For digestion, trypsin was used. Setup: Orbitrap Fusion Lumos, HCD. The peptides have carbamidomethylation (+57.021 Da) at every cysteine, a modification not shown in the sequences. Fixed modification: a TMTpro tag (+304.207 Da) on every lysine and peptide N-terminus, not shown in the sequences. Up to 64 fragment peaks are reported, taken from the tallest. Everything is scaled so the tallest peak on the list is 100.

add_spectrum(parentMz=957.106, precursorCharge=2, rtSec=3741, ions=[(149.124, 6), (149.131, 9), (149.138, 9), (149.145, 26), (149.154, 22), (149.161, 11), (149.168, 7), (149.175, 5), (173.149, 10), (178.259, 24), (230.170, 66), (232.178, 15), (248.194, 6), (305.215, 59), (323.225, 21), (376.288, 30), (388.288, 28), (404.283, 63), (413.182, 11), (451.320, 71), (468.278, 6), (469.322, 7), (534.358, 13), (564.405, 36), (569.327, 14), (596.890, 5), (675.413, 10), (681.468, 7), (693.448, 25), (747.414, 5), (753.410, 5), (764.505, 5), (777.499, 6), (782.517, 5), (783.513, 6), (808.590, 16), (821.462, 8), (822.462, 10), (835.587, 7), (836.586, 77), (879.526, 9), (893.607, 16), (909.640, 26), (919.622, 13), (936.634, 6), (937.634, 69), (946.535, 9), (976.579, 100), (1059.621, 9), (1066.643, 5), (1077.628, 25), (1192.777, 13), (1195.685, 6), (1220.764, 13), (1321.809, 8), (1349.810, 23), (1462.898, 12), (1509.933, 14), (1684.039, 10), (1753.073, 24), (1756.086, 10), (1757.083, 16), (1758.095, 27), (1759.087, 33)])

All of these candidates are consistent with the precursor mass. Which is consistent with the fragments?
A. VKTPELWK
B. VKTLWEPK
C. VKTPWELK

The answer is C. Matching the b and y ions to the spectrum gives 9 for A, 8 for B and 14 for C.

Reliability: almost certain, 99%
Ions assigned:
* 305.215 = tag ion
* 376.288 = a1
* 404.283 = b1
* 413.182 = int(PWE)
* 451.320 = y1
* 534.358 = int(KT)
* 564.405 = y2
* 675.413 = b6++
* 693.448 = y3
* 808.590 = a2
* 836.586 = b2
* 879.526 = y4
* 909.640 = a3
* 919.622 = b3-H2O
* 937.634 = b3
* 976.579 = y5
* 1059.621 = y6-H2O
* 1077.628 = y6
* 1192.777 = a5
* 1220.764 = b5
* 1321.809 = a6
* 1349.810 = b6
* 1462.898 = b7
* 1509.933 = y7